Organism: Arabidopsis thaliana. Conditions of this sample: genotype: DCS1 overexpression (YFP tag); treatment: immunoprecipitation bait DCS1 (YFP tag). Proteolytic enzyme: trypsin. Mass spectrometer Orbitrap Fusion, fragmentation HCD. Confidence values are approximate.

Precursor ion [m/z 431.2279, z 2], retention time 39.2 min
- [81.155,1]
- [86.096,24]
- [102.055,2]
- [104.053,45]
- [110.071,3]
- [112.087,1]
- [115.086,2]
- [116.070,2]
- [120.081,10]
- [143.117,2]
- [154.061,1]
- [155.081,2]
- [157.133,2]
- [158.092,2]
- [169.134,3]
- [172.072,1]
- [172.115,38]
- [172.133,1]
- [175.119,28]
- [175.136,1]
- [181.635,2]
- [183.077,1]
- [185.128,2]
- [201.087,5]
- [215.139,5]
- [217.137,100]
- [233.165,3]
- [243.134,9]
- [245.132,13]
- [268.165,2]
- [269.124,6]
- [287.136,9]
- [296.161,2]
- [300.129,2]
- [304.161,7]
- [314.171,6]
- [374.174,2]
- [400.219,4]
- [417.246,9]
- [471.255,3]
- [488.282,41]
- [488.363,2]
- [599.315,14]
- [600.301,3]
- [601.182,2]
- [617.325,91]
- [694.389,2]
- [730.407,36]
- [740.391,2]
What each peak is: 175.12 (y1 +R); 304.16 (y2 +E); 417.25 (y3 +I); 488.28 (y4 +A); 617.33 (y5 +E); 730.41 (y6 +L); 245.13 (b2 +ML); 374.17 (b3 +E); 158.09 (y1-NH3); 287.14 (y2-NH3); 400.22 (y3-NH3); 471.26 (y4-NH3); 599.32 (y5-H2O); 600.30 (y5-NH3); 217.14 (a2); 157.13 (int. AI-CO); 183.08 (int. EA-H2O); 185.13 (int. AI); 201.09 (int. EA); 215.14 (int. LE-CO); 243.13 (int. LE); 296.16 (int. LEA-H2O); 314.17 (int. LEA); 86.10 (immonium L/I); 102.06 (immonium E); 104.05 (immonium M); 112.09 (immonium R-NH3)
Call: MLEAIER 99%
Formula: C36H64N10O12S
Theoretical neutral mass: 860.4426 Da
Share of listed intensity explained: 84%
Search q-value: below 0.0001
Order not fixed by the main ion series: none